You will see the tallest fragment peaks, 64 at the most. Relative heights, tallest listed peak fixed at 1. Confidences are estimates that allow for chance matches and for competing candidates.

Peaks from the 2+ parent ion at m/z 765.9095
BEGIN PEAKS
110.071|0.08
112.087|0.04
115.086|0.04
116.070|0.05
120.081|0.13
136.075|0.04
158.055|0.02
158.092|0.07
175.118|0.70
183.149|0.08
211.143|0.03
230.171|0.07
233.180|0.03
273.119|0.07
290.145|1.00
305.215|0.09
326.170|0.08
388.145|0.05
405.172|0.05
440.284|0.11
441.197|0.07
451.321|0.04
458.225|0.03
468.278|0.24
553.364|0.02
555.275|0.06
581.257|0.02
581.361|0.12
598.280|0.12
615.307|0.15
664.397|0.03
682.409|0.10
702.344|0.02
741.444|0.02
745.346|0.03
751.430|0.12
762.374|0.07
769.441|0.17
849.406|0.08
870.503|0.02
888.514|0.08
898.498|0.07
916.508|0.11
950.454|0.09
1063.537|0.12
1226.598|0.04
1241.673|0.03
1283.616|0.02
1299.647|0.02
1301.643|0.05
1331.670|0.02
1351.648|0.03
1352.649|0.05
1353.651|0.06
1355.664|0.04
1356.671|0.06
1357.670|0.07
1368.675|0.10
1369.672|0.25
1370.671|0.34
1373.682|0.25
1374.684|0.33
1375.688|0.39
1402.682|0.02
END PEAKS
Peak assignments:
- y2, 290.145
- y1, 175.118
- b1, 468.278
- b4, 769.441
- y5, 615.307
- F immonium, 120.081
- b2, 581.361
- y5-NH3, 598.280
- y9, 1063.537
- b4-H2O, 751.430
- a1, 440.284
- b5, 916.508
- b3, 682.409
- y8, 950.454
- cleaved tag, 305.215
- a5, 888.514
- PI-CO internal, 183.149
- PID internal, 326.170
- y7, 849.406
- y2-NH3, 273.119
- PIDD internal, 441.197
- y1-NH3, 158.092
- y6, 762.374
- b5-H2O, 898.498
- y3-NH3, 388.145
- y3, 405.172
- R-NH3 immonium, 112.087
- Y immonium, 136.075
- PI internal, 211.143
- b3-H2O, 664.397
- b8, 1241.673
- y6-NH3, 745.346
- a2, 553.364
- a4, 741.444
Suggested sequence: [+304.2071]-YLTSFPIDDR, probability 0.99
Calculated mass: 1529.8050 Da; Share of listed intensity explained: 63%; From protein: Major centromere autoantigen B (CENPB, P07199); Location: 557-566; Organism: Homo sapiens; Measured neutral mass: 1529.804 Da

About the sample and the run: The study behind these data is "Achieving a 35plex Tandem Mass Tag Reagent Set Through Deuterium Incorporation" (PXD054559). Species of origin: Homo sapiens. Proteolysis: trypsin. MS/MS fragmentation: HCD.